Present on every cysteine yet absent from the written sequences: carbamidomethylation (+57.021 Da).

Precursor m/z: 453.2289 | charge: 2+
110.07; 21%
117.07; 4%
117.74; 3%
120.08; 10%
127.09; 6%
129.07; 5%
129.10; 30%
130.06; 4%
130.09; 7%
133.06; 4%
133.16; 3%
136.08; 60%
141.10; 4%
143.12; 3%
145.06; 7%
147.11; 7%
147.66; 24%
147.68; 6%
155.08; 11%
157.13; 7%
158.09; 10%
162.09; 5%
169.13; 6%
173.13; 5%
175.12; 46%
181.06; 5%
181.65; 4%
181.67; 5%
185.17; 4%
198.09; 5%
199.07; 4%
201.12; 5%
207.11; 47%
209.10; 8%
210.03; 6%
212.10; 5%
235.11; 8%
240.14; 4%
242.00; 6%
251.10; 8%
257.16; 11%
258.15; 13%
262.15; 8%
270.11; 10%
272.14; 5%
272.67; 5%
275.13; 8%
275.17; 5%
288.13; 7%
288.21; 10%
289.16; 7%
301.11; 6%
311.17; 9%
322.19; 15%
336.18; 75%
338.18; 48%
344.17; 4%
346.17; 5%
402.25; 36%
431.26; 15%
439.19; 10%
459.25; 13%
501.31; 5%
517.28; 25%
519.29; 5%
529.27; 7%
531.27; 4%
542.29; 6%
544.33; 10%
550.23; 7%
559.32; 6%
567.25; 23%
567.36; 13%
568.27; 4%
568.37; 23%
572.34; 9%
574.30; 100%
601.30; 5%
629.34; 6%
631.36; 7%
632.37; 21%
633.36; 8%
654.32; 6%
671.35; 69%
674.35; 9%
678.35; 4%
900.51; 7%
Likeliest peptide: YAPGDLNR
Confidence: firm, 99%
Modifications: none
Theoretical neutral mass: 904.4403 Da
Intensity explained: 46%
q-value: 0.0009
Interpreted peaks: 127.09 = internal-PG-CO | 136.08 = Imm-Y | 155.08 = internal-PG | 158.09 = y1-NH3 | 175.12 = y1 | 207.11 = a2 | 235.11 = b2 | 270.11 = internal-PGD | 272.14 = y2-NH3 | 289.16 = y2 | 336.18 = y6 2+ | 402.25 = y3 | 517.28 = y4 | 574.30 = y5 | 654.32 = y6-NH3 | 671.35 = y6
Probable co-eluting peptide: LAHHLIDQGVQK/3 at m/z 453.59, with 147.11 = y1 | 275.17 = y2 | 322.19 = b3 | 459.25 = b4 | 559.32 = y5 | 572.34 = b5 | 674.35 = y6 | 900.51 = y8

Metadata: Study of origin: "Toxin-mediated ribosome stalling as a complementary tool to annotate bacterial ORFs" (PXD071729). Derived from Mycobacterium tuberculosis H37Rv. Peptides were generated by digestion with trypsin. Run on Orbitrap Eclipse.